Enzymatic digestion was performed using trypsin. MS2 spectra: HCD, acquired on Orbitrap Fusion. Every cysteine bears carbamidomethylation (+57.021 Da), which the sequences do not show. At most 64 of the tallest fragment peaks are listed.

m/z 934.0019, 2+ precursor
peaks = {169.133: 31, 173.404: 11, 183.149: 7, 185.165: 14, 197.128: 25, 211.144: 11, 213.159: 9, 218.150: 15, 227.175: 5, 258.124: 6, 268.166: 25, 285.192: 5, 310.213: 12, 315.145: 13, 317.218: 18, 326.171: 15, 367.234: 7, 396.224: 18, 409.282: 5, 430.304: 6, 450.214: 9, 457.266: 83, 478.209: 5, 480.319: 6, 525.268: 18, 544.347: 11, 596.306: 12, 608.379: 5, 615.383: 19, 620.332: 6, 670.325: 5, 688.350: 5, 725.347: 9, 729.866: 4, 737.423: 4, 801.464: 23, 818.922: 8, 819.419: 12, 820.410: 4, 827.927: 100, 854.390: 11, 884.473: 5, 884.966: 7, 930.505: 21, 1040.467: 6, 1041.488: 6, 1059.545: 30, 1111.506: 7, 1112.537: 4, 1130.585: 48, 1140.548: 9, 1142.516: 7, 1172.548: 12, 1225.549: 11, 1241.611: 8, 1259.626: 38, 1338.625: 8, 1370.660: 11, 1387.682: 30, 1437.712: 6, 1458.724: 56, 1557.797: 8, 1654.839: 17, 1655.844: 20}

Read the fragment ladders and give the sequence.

The precursor at m/z 934.0019 with charge 2+ has a neutral mass of 1865.989 Da.

y ladder from the C-terminus, baseline water + proton = 19.018:
y2 218.150: +199.132 = a gap that fits A + K (order open)
y3 317.218: +99.068 = V
y4 430.304: +113.086 = L/I
y5 544.347: +114.043 = N
y6 615.383: +71.036 = A
y7 801.464: +186.081 = W
y8 930.505: +129.041 = E
y9 1059.545: +129.040 = E
y10 1130.585: +71.040 = A
y11 1259.626: +129.041 = E
y12 1387.682: +128.056 = Q
y13 1458.724: +71.042 = A
y14 1557.797: +99.073 = V
y15 1654.839: +97.042 = P
How far from the last y ion to MH+? 212.16 = a gap that fits L/I + V (order open)

With a proton (1.007) as the starting point, the b ladder from the N-terminus reads:
b2 213.159: +212.152 = a gap that fits L/I + V (order open)
b3 310.213: +97.054 = P
b4 409.282: +99.069 = V
b5 480.319: +71.037 = A
b6 608.379: +128.060 = Q
b7 737.423: +129.044 = E
b ion 1437.712: +700.289 = an unresolved gap

From these steps alone: (212.152 Da)PVAQEAEEWANLV(199.132 Da). Read L as L or I.

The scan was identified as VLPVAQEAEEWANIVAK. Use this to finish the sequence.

- VL: calculated 212.152, observed 212.152
- AK: calculated 199.132, observed 199.132
Peptide mass: 1865.989 Da (calculated).

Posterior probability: 0.99
What each peak is: 218.150 -> y(2) | 317.218 -> y(3) | 430.304 -> y(4) | 544.347 -> y(5) | 615.383 -> y(6) | 801.464 -> y(7) | 930.505 -> y(8) | 1059.545 -> y(9) | 1130.585 -> y(10) | 1259.626 -> y(11) | 1387.682 -> y(12) | 1458.724 -> y(13) | 729.866 -> y(13)++ | 1557.797 -> y(14) | 1654.839 -> y(15) | 827.927 -> y(15)++ | 884.473 -> y(16)++ | 213.159 -> b(2) | 310.213 -> b(3) | 409.282 -> b(4) | 480.319 -> b(5) | 608.379 -> b(6) | 737.423 -> b(7) | 1437.712 -> b(13) | 1241.611 -> y(11)-H2O | 1370.660 -> y(12)-NH3 | 818.922 -> y(15)-H2O++ | 819.419 -> y(15)-NH3++ | 185.165 -> a(2) | 169.133 -> PV-CO internal | 183.149 -> LP-CO internal | 197.128 -> PV internal | 211.144 -> LP internal | 258.124 -> WA internal | 268.166 -> PVA internal | 396.224 -> PVAQ internal | 525.268 -> PVAQE internal | 596.306 -> PVAQEA internal | 1655.844 -> y(15) 13C